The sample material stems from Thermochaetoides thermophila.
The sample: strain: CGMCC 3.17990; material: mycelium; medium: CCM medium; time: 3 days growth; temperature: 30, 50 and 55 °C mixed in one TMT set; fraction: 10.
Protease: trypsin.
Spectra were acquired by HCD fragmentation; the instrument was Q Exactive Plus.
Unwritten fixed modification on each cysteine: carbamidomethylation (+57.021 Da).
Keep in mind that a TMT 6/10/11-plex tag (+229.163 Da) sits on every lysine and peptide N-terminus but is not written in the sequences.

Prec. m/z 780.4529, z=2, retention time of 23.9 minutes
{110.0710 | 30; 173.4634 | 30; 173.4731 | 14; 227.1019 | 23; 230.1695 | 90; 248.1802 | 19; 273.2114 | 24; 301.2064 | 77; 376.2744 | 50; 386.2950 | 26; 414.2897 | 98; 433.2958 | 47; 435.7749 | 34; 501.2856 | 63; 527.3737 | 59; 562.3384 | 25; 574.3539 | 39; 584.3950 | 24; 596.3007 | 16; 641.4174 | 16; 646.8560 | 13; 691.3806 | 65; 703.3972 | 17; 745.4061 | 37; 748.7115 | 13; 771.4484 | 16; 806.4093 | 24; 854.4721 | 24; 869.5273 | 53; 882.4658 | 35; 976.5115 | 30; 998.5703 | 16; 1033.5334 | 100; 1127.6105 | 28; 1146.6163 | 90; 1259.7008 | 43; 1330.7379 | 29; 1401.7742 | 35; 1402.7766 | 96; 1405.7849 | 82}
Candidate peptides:
1. AILGGLDEEGK (confidence 99%)
Modifications: only the fixed ones; Chemical formula: C63[13C]8H120N14[15N]2O22; Calculated monoisotopic mass: 1558.8972 Da; Mass error: -3.8 ppm; Intensity explained: 61%; Bonds covered: 10 of 10; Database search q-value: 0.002; From protein: Putative proteasome protein (CTHT_0010260, G0S0J7); Protein positions: 149-159; Taxon: Chaetomium thermophilum
Annotation:
mz,ion
230.17,tag ion
273.21,a1
301.21,b1
376.27,y1
386.30,a2
414.29,b2
433.30,y2
527.37,b3
562.34,y3
584.40,b4
641.42,b5
691.38,y4
771.45,precursor-H2O 2+
806.41,y5
869.53,b7
976.51,y7
998.57,b8
1033.53,y8
1127.61,b9
1146.62,y9
1259.70,y10